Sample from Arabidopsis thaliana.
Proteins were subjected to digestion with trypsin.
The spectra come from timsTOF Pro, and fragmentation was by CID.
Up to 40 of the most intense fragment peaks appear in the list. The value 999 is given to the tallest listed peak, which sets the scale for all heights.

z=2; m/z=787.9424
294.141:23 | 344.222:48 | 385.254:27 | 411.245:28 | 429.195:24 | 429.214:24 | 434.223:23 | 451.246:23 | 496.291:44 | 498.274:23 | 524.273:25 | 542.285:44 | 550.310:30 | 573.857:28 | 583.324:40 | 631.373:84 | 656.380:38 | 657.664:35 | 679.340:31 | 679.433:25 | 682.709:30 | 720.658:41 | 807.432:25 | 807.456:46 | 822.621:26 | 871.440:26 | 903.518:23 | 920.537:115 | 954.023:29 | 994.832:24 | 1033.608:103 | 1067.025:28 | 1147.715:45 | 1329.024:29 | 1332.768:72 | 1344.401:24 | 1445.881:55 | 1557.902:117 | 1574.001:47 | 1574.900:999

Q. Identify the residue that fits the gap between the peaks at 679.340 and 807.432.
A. The observed gap, 128.092, agrees with the residue mass of lysine (K), 128.095.

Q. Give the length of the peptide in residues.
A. Length: 13 residues.

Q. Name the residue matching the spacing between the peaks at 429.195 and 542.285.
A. Here the gap is 113.090, a match for leucine or isoleucine (L/I) with its residue mass of 113.084.

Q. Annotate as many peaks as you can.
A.
550.310: y4
679.340: y5 +E
807.432: y6 +K
920.537: y7 +L
1033.608: y8 +L
573.857: y9²⁺ +I
631.373: y10²⁺ +D
1332.768: y11 +A
429.195: b4
542.285: b5 +I
524.273: b5-H2O

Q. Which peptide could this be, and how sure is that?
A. EIADILLKEVFER
Confidence: 0.99

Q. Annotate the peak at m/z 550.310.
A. Peak at m/z 550.310, assigned y4: the last 4 residues (VFER), charge 1+.